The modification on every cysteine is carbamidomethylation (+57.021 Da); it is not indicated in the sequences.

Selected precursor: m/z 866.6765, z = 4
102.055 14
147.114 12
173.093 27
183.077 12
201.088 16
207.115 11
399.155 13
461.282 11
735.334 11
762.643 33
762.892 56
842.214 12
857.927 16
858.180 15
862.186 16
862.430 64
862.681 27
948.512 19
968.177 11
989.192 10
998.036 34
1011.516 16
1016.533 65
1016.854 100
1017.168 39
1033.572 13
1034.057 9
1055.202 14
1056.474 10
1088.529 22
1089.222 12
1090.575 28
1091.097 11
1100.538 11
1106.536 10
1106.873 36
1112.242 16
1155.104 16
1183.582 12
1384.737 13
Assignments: 147.11 = y1, 461.28 = y8++, 948.51 = y16++, 998.04 = y17++, 1033.57 = y18++, 1090.58 = y19++, 1155.10 = y20++, 1016.53 = y26+++, 1088.53 = y28+++, 1112.24 = y29+++, 201.09 = b2, 735.33 = b13++, 1106.54 = b29+++, 183.08 = b2-H2O, 399.16 = b4-H2O, 102.06 = a1, 173.09 = a2, 862.19 = precursor-H2O++++, 862.43 = precursor-NH3++++, 862.68 = precursor-NH3++++ 13C, 1106.87 = b29+++ 13C
Interpretation: EATDPRPCEVENAVESWRTSVETALRAYVK, 90%
Modifications: only the fixed ones
Error: -2.0 ppm
Backbone bonds with an ion: 10 of 29
Protein: F-actin-capping protein subunit alpha-2 (CAPZA2, P47755)
Protein positions: 104-133
Observed mass: 3462.677 Da
Order not shown by the fragments: T3-D4, P5-V10, E15-E22, T23-V29

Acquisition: Origin (species): Homo sapiens. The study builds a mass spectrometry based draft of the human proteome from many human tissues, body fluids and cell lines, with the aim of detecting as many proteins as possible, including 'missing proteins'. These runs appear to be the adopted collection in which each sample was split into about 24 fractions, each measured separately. Peptides were generated by digestion with trypsin. The experiment used HCD for fragmentation.